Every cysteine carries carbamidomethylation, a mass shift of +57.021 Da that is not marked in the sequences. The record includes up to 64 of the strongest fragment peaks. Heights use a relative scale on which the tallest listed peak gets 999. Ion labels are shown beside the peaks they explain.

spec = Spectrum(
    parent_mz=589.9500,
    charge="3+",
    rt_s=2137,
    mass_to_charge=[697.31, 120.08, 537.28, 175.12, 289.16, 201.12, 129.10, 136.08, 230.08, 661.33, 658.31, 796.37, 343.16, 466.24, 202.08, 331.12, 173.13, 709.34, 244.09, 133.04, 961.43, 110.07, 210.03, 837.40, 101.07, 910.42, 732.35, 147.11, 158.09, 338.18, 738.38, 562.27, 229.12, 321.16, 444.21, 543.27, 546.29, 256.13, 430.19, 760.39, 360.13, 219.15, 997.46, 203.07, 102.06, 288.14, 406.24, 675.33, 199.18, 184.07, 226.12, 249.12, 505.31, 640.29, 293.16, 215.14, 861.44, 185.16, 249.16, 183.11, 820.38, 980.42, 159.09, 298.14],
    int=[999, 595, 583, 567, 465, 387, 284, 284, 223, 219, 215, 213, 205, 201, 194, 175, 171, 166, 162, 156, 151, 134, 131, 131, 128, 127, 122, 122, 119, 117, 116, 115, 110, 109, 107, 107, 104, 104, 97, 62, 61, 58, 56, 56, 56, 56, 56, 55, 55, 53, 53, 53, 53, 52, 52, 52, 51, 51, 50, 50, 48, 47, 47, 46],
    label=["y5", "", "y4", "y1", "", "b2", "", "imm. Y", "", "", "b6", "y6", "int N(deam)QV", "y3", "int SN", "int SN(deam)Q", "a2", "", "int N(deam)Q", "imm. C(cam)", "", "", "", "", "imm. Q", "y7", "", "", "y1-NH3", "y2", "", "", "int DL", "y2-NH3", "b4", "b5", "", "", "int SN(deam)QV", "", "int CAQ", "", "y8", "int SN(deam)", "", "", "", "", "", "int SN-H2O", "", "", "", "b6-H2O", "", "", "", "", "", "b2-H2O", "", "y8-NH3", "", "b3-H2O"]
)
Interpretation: ISN(deam)QVDLSNVCAQYR
Assignment confidence: 0.75
Other contenders: ISNQ(deam)VDLSNVCAQYR, probability 0.25
Protein: Nuclear pore complex protein Nup155 (NUP155, O75694) | Precursor neutral mass: 1766.828 Da

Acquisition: The material is from Homo sapiens. Protease for the digest: trypsin. Fragmentation by HCD.